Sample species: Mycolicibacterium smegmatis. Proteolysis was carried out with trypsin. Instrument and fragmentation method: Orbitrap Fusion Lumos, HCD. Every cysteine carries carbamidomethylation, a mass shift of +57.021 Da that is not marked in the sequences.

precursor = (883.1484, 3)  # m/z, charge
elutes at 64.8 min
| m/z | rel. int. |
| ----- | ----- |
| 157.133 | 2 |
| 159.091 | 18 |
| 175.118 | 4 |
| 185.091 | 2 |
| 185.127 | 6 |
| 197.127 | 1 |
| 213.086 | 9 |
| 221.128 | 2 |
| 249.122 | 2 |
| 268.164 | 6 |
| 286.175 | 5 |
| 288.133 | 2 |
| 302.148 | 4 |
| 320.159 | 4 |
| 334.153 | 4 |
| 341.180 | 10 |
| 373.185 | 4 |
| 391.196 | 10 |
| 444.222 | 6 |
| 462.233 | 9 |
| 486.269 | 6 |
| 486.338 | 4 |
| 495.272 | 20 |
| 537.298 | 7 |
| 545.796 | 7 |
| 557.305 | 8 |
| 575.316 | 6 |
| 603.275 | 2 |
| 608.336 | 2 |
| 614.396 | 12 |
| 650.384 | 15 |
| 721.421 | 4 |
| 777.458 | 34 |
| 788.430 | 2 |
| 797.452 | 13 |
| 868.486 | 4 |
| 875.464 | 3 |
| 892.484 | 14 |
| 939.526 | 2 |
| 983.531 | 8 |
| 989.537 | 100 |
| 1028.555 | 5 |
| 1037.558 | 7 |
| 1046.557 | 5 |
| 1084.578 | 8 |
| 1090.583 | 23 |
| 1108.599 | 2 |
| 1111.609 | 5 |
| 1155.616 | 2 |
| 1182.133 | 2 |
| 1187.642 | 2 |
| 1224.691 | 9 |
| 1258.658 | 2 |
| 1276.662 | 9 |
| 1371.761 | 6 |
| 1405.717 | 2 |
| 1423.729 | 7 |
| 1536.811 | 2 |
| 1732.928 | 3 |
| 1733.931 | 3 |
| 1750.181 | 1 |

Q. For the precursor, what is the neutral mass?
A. It is 2646.423 Da, since (m/z − 1.00728) × 3 gives that value.

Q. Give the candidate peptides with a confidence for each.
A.
#1 IATFAAPDKPVIFWTPDYGAVIVR	secure, 99%

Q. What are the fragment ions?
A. y1 = 175.118, y4 = 486.338, y6 = 614.396, y7 = 777.458, y8 = 892.484, y9 = 989.537, y9^2 = 495.272, y10 = 1090.583, y10^2 = 545.796, y11 = 1276.662, y12 = 1423.729, y13 = 1536.811, y15 = 1732.928, b2 = 185.127, b3 = 286.175, b6 = 575.316, b11 = 1111.609, b12 = 1224.691, b13 = 1371.761, y8-NH3 = 875.464, y11-H2O = 1258.658, y12-H2O = 1405.717, b3-H2O = 268.164, b5-H2O = 486.269, b6-H2O = 557.305, a2 = 157.133, int(PD-CO) = 185.091, int(PV) = 197.127, int(PD) = 213.086, int(TF-CO) = 221.128, int(TF) = 249.122, int(WT) = 288.133, int(ATF-H2O) = 302.148, int(ATF) = 320.159, int(FW) = 334.153, int(PDK) = 341.180, int(ATFA) = 391.196, int(PDKPV) = 537.298, int(PDYGAV) = 603.275, int(PDKPVI) = 650.384, imm W = 159.091, y15 13C = 1733.931

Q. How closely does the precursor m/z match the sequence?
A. That is an error of +0.9 ppm, since the calculated m/z is 883.1476.

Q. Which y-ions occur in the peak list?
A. y1, y4, y6, y7, y8, y9, y10, y11, y12, y13 and y15.